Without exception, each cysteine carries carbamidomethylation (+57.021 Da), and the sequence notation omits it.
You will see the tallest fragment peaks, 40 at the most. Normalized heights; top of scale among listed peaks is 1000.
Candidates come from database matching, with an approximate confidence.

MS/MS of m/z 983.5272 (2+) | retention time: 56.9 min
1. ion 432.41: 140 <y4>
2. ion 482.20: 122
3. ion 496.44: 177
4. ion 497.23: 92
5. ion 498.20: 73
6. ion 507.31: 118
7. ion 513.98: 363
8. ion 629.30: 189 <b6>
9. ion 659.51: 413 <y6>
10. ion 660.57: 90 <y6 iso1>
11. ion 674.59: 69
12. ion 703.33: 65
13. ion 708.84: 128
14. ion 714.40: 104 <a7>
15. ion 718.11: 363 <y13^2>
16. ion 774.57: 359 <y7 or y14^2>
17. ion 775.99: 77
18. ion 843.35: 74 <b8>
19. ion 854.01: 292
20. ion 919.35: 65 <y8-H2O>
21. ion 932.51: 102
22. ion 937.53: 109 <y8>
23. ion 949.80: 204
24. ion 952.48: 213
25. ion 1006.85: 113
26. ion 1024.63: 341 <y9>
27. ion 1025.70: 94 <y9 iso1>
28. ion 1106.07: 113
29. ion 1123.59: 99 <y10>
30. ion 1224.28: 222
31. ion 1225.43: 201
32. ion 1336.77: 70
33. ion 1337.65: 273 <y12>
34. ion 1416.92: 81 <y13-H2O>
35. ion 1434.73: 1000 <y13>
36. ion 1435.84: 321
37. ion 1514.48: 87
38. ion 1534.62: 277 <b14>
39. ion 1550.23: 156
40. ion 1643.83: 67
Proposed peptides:
#1 STTELPLTVSYDKVSLGR (confidence 0.99)
Chemical formula: C86H144N22O30; Precursor mass error: -1.0 ppm; Share of listed intensity explained: 54%; Cleavages seen: 7 of 17; Species: Homo sapiens; Residues whose order the peaks leave open: S1-L5, L7-T8, Y11-D12, K13-V14, S15-R18

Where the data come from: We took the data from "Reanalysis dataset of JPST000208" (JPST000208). The sample under study is from Homo sapiens. Proteolysis: trypsin. Acquisition instrument: LTQ Orbitrap Velos. MS2 resolution: low (0.5 m/z tolerance).